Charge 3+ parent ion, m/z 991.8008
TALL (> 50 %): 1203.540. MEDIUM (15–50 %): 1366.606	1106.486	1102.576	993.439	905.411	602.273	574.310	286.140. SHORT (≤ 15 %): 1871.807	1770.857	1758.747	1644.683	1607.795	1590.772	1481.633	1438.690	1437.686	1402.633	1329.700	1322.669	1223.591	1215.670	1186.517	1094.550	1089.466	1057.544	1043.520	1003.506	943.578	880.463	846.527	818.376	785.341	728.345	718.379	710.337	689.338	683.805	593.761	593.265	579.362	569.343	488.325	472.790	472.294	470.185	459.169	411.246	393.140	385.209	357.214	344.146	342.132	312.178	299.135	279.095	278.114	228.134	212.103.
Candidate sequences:
1) GLDVEDVKFVINYDYPNSSEDYVHR	almost certain, 99%
Mods: none | Chemical formula: C133H193N33O45 | Calculated monoisotopic mass: 2972.3828 Da | Intensity explained: 82% | Species: Mus musculus | Residues whose order the peaks leave open: G1-D3, E5-V7, K8-F9, N17-S18, H24-R25
Peak identities: 212.103 int PN; 228.134 int IN; 278.114 int NY; 279.095 int YD; 286.140 b3; 299.135 int PNS; 312.178 y2; 344.146 int DVE; 357.214 a4; 385.209 b4; 393.140 int NYD; 411.246 y3; 459.169 int DVED; 488.325 int KFVI; 574.310 y4; 593.265 y10-H2O^2; 593.761 y10-NH3^2; 602.273 y10^2; 683.805 y11^2; 689.338 y5; 710.337 b7-H2O; 728.345 b7; 818.376 y6; 905.411 y7; 1003.506 b9; 1089.466 y9-NH3; 1102.576 b10; 1106.486 y9; 1186.517 y10-NH3; 1203.540 y10; 1215.670 b11; 1329.700 b12; 1366.606 y11; 1481.633 y12; 1590.772 b14-NH3; 1607.795 b14; 1644.683 y13; 1758.747 y14; 1770.857 b15; 1871.807 y15

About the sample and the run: Organism(s): Mus musculus. Protease for the digest: trypsin. These are HCD spectra acquired on Q Exactive HF-X.